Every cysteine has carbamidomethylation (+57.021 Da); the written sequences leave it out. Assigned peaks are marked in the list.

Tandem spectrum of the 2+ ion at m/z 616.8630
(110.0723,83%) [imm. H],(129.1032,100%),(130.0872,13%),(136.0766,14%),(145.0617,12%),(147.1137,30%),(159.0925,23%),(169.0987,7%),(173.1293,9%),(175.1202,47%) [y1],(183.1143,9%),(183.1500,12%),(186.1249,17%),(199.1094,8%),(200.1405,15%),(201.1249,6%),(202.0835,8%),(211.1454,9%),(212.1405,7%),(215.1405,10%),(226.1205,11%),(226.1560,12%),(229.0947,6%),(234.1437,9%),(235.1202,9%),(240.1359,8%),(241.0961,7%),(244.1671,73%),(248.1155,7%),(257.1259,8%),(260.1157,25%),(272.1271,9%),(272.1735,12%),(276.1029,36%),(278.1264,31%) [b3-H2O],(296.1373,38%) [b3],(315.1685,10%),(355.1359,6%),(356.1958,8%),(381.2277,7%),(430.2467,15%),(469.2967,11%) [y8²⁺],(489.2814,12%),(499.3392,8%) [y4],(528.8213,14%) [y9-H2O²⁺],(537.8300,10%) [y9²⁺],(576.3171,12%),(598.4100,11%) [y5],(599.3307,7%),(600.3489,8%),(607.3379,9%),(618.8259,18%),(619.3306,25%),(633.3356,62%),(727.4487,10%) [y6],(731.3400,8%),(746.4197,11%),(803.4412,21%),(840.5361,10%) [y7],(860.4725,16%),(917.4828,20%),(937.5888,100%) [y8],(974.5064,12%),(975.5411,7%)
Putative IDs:
* ASHPIEVPVKR	very high
Chemical formula: C55H93N17O15
Precursor error: +6.3 ppm
Share of listed intensity explained: 31%
Bonds covered: 7 of 10
Protein match: Aminopeptidase 2 (APE2, Q59KZ1)
Residues: 426-436
Species: Candida albicans
Order taken from the database: A1-S2, P8-K10

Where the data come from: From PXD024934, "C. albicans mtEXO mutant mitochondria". The sample comes from Candida albicans. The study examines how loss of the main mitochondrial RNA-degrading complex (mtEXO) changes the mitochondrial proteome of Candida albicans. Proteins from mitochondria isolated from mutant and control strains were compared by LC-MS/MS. Conditions of this sample: material: isolated mitochondria; extract: FASP trypsin digest. The peptides result from digestion with trypsin. Mass spectrometer: LTQ Orbitrap Elite. Fragmentation method: HCD.